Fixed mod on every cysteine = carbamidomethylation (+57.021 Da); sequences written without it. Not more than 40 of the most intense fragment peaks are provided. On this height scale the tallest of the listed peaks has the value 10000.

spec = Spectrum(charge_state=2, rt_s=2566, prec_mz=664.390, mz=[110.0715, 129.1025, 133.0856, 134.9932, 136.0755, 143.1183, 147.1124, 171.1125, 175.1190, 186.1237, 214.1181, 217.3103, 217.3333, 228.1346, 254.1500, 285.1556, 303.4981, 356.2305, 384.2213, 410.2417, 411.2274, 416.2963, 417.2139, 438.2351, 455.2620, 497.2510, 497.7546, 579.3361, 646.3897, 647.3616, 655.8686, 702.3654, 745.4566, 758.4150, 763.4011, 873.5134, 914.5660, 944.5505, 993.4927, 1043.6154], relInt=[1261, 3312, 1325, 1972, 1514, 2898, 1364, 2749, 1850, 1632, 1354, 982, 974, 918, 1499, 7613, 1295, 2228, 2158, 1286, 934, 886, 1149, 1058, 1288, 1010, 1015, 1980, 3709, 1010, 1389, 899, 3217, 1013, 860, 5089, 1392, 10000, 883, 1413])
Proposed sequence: GLNVAQVTELRK
Posterior probability: 0.99
Mods: none | Formula: C57H102N18O18 | Calculated monoisotopic mass: 1326.7619 Da | Intensity explained: 70% | Bond coverage: 8 of 11 | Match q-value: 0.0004 | From protein: Large ribosomal subunit protein uL10 (rplJ, A0ABT6T960) | Residues: 34-45 | Precursor neutral mass: 1326.765 Da
Peak labels: y1-H2O 129.1025, a2 143.1183, y1 147.1124, b2 171.1125, internal-NV-CO 186.1237, internal-NV 214.1181, internal-LN 228.1346, b3 285.1556, a4 356.2305, b4 384.2213, y3 416.2963, b5-NH3 438.2351, b5 455.2620, y10++ 579.3361, y5 646.3897, precursor-NH3++ 655.8686, y6 745.4566, y7 873.5134, y8 944.5505, y9 1043.6154

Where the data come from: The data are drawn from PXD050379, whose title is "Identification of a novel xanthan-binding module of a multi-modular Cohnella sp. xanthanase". Organism of origin: Cohnella sp. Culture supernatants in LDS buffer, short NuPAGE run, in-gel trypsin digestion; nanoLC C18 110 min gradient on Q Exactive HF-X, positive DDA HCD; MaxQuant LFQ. Sample details: strain: 56 VKM B-36720; genome: JAZDQE000000000; material: culture supernatant (secretome); extract: in-gel tryptic digest. Digestion enzyme: trypsin. Fragmentation was carried out by HCD.